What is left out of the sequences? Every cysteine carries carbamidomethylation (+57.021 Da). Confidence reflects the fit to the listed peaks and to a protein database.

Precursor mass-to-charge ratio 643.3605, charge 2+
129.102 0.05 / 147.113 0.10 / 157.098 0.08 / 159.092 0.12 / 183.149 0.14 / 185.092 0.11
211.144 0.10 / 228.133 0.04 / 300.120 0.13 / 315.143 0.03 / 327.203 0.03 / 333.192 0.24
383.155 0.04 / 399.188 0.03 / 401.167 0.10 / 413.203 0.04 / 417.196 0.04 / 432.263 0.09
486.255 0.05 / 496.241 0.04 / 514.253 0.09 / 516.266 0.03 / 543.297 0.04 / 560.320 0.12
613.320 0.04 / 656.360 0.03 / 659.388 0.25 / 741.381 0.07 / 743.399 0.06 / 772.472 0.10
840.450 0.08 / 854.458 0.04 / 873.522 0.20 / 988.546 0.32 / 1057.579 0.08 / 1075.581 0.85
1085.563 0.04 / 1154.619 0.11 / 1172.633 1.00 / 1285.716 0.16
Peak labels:
ion	m/z
y1 +K	147.113
y2 +W	333.192
y3 +V	432.263
y4 +Q	560.320
y5 +V	659.388
y6 +I	772.472
y7 +T	873.522
y8 +D	988.546
y9 +S	1075.581
y10 +P	1172.633
b2 +LP	211.144
b4 +SD	413.203
b5 +T	514.253
b8 +IVQ	854.458
y1-18	129.102
y4-17	543.297
y9-18	1057.579
y10-18	1154.619
b5-18	496.241
a2	183.149
a5	486.255
p	1285.716
int(PS-28)	157.098
int(PS)	185.092
int(VQ)	228.133
int(PSD)	300.120
int(VQV)	327.203
int(PSDT)	401.167
int(SDTI)	417.196
int(PSDTIV)	613.320
imm W	159.092
ID: LPSDTIVQVWK (confidence 99%)
Monoisotopic mass: 1284.7078 Da
Share of listed intensity explained: 92%
Taxon: Trichoplusia ni
Order taken from the database: none

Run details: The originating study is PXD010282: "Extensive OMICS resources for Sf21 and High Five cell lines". Species in the dataset: Spodoptera frugiperda and Trichoplusia ni. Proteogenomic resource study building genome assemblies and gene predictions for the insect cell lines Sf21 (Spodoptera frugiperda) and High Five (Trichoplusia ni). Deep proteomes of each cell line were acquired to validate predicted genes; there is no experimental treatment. Experimental condition: strain: High Five; material: cells; extract: tryptic peptides, high pH reversed-phase prefractionated; method: MaxQuant Andromeda peak list, HCD FTMS. The protein sample was treated with trypsin for digestion. The peak lists were processed by MaxQuant, which moves fragments of known charge to their 1+ m/z.